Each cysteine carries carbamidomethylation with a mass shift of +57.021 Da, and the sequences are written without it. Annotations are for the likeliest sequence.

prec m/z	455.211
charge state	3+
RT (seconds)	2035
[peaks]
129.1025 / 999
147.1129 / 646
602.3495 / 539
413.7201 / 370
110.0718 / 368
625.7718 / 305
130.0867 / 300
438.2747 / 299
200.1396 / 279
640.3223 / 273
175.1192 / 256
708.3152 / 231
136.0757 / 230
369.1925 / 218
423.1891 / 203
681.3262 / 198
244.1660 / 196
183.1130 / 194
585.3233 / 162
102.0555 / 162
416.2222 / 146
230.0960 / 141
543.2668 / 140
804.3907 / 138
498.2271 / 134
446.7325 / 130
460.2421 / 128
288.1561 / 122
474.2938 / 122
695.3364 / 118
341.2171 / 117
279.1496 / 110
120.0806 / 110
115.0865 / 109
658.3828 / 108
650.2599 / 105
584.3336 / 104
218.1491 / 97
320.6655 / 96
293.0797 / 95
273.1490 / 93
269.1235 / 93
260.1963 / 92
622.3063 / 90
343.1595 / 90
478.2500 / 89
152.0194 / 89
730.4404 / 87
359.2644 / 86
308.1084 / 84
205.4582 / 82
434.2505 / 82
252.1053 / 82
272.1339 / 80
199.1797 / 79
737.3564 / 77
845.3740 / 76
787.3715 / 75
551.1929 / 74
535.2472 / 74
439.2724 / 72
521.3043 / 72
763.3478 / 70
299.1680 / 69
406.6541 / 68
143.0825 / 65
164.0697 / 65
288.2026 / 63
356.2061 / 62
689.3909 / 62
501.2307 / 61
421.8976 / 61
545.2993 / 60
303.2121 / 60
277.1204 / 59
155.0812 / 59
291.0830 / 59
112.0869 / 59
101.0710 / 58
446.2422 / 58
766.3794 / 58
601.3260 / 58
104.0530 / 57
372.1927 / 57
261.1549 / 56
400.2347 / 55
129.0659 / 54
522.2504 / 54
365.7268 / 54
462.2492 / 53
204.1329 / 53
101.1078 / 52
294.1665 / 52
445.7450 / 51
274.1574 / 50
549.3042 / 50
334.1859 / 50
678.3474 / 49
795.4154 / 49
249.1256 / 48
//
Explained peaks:
- 175.1192: y1+
- 303.2121: y2+
- 434.2505: y3+
- 622.3063: y5+
- 737.3564: y6+
- 272.1339: b2+
- 369.1925: b3+
- 498.2271: b4+
- 101.1078: imm K
- 102.0555: imm E
- 104.0530: imm M
- 112.0869: imm R-NH3
Proposed peptide: RDPEEDGMMKR
Probability correct: 90%
PTMs: none
Share of listed intensity explained: 10%
Bonds covered: 8 of 10
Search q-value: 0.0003
Protein: Cohesin subunit SA-2 (STAG2, Q8N3U4)
Measured neutral mass: 1362.611 Da
Order not shown by the fragments: R1-D2, G7-M8

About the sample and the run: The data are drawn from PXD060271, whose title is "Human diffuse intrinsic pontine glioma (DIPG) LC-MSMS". The specimen is from Homo sapiens. Enzyme used for proteolysis: trypsin. Spectra were recorded on Q Exactive HF using HCD fragmentation.